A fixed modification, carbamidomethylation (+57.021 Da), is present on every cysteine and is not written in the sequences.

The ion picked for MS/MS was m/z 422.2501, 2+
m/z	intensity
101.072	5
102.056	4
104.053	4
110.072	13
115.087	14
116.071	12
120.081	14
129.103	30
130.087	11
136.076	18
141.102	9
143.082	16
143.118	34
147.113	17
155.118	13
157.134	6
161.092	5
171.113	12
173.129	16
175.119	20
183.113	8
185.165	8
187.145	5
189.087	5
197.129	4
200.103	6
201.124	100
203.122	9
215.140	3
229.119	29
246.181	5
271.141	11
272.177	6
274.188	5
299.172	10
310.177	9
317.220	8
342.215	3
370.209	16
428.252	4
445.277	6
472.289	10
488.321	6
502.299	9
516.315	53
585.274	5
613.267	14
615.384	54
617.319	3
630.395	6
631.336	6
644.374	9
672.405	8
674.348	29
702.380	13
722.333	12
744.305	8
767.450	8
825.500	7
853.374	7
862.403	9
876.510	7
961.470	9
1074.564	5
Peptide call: DIVAQAVK, probability 0.70; DLVAQAVK, probability 0.25
The I/L forms fit the peaks equally well.
Measured neutral mass: 842.486 Da
Peaks accounted for for the leading candidate: 147.11 = y1; 246.18 = y2; 317.22 = y3; 445.28 = y4; 516.32 = y5; 615.38 = y6; 229.12 = b2; 129.10 = y1-H2O; 130.09 = y1-NH3; 428.25 = y4-NH3; 310.18 = b3-H2O; 201.12 = a2; 271.14 = internal AQA; 299.17 = internal VAQ; 370.21 = internal VAQA; 101.07 = immonium Q

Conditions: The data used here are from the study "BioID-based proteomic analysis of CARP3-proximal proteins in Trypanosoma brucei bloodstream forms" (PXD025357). This one is from Trypanosoma brucei. The proteins underwent trypsin digestion. Source instrument: Q Exactive. These are deconvoluted peaks, so an ion of higher charge, the precursor included, can appear at its 1+ m/z.